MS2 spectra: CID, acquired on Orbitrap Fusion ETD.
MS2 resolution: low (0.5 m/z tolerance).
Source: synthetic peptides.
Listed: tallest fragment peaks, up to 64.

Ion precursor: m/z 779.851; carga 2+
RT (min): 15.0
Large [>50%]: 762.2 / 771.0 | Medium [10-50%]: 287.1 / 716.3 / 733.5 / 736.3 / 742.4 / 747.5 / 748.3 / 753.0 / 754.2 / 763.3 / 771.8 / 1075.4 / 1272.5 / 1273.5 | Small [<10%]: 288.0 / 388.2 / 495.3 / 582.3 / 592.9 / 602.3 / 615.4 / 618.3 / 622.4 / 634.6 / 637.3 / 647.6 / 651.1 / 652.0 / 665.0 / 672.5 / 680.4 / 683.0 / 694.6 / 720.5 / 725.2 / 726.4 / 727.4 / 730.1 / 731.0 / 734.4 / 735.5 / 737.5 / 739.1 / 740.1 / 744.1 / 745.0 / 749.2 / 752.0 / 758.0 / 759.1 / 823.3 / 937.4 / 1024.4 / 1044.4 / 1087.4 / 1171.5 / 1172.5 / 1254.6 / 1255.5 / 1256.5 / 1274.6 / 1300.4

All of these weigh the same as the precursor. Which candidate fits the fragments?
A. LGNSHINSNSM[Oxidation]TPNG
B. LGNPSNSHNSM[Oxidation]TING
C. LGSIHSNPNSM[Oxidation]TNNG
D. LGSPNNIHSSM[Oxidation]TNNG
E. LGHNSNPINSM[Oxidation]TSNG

LGNSHINSNSM[Oxidation]TPNG, candidate A. Ion types: b and y; matched: 13 for A, 5 for B, 5 for C, 6 for D and 4 for E.

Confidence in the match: very high
Assigned peaks: parent-H2O++ = 771.0 | b12 = 1272.5 | parent-NH3++ = 771.8 | b12 M+1 = 1273.5 | y3 = 287.1 | y7 = 736.3 | b14-H2O++ = 733.5 | b14++ = 742.4 | b6 or y6 = 622.4 | y9 or b9 = 937.4 | b11 = 1171.5 | b12-H2O = 1254.6 | y4 = 388.2 | b11 M+1 = 1172.5 | b10 = 1024.4